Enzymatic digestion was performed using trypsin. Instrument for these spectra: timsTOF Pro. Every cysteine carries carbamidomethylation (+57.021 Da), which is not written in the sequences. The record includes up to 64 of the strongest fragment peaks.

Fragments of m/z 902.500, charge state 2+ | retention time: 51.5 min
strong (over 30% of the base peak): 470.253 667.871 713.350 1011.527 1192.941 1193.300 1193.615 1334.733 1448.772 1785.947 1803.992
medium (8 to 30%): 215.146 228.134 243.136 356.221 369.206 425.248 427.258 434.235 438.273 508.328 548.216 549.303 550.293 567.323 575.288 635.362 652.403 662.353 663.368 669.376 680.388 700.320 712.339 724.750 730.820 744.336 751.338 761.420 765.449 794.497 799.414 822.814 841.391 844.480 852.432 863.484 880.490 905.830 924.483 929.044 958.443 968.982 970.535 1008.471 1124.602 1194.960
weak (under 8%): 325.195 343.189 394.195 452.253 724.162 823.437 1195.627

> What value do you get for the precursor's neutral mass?
1802.985 Da [(m/z − 1.00728) × 2].

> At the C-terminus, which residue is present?
That is lysine (K).

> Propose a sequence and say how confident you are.
EIINPIISYPEAVAFK
Confidence: near certain, 99%

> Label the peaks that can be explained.
1448.772 y13, 1334.733 y12, 1011.527 y9, 667.871 y12^2, 470.253 b4, 1803.992 prec, 550.293 b5-NH3, 924.483 y8, 761.420 y7, 438.273 internal IINP, 663.368 b6-NH3, 680.388 b6, 228.134 internal IN, 652.403 a6, 567.323 b5, 356.221 b3, 1124.602 y10, 549.303 b5-H2O, 243.136 b2, 863.484 b8-NH3, 452.253 b4-H2O